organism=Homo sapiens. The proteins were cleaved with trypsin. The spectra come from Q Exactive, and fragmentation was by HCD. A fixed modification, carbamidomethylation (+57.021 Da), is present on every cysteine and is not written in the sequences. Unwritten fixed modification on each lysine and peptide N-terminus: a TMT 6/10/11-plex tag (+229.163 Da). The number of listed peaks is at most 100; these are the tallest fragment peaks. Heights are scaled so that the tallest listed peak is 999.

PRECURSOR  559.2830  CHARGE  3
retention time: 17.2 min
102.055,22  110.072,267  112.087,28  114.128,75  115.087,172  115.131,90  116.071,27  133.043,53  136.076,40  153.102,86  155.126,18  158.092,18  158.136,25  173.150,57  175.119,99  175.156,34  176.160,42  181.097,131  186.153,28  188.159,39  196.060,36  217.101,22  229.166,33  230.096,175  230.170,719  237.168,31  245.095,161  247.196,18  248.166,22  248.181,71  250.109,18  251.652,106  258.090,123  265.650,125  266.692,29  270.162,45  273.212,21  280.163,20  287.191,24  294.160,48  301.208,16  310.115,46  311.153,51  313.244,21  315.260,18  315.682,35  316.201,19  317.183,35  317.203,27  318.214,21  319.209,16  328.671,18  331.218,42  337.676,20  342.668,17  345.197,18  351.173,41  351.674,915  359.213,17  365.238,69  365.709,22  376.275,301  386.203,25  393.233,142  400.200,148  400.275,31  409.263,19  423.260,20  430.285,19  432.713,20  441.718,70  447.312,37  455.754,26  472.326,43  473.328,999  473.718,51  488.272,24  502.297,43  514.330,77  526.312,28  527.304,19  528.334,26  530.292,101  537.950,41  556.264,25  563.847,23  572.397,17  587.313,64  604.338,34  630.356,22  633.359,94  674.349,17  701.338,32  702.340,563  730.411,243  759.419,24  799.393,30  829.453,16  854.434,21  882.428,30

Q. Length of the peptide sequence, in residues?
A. The peptide is 10 residues long.

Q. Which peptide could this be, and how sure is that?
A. YHGDPM[+15.9949]PCPK (99%)

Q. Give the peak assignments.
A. 376.275 (y1) | 473.328 (y2) | 237.168 (y2^2+) | 633.359 (y3) | 317.183 (y3^2+) | 730.411 (y4) | 365.709 (y4^2+) | 393.233 (b1) | 530.292 (b2) | 265.650 (b2^2+) | 587.313 (b3) | 294.160 (b3^2+) | 702.340 (b4) | 351.674 (b4^2+) | 799.393 (b5) | 400.200 (b5^2+) | 473.718 (b6^2+) | 342.668 (b4-18^2+) | 882.428 (b6-64) | 365.238 (a1) | 502.297 (a2) | 674.349 (a4) | 537.950 (precursor-64^3+) | 217.101 (PM[+15.9949]-28 internal) | 230.096 (PC-28 internal) | 245.095 (PM[+15.9949] internal) | 258.090 (PC internal) | 310.115 (HGD internal) | 110.072 (immonium H) | 133.043 (immonium C(cam)) | 136.076 (immonium Y) | 230.170 (cleaved tag)

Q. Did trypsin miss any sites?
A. There are none.

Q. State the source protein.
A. Complement C1s subcomponent (C1S, P09871), residues 287 to 296.

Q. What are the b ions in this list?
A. b1, b2, b3, b4, b5 and b6.

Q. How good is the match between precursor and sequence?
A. Since the calculated m/z is 559.2827, the error works out to +0.5 ppm.